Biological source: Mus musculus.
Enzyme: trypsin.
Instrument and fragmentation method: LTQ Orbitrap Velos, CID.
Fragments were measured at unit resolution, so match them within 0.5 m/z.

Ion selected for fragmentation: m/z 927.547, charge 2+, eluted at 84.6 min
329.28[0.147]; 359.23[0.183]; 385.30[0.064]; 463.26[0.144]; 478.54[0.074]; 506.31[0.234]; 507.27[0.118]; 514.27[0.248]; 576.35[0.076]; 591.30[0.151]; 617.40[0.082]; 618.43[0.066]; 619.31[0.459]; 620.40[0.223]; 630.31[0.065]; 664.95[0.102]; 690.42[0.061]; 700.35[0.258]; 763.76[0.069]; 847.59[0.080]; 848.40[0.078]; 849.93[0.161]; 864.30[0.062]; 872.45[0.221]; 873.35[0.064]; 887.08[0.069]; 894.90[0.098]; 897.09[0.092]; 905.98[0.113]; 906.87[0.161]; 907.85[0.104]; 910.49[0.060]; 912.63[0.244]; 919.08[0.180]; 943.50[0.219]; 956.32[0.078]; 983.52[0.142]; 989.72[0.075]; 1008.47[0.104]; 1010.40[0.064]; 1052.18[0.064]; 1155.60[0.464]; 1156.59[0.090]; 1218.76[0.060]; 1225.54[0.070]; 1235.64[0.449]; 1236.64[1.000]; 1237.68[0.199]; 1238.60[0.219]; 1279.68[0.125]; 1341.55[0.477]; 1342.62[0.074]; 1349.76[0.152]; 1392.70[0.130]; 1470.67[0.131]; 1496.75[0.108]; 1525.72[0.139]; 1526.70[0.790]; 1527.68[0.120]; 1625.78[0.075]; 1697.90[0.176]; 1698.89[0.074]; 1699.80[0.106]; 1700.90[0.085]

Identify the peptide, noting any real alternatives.
(tmt)-EFLPQYSALISK(tmt)
Conf.: secure
Lower-ranked matches: none close

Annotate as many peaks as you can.
- b3, 619.31
- y9, 1235.64
- b2, 506.31
- b3 isotope, 620.40
- b1 or y1-NH3, 359.23
- a3, 591.30
- y2, 463.26
- y6, 847.59
- y3, 576.35
- y9-NH3, 1218.76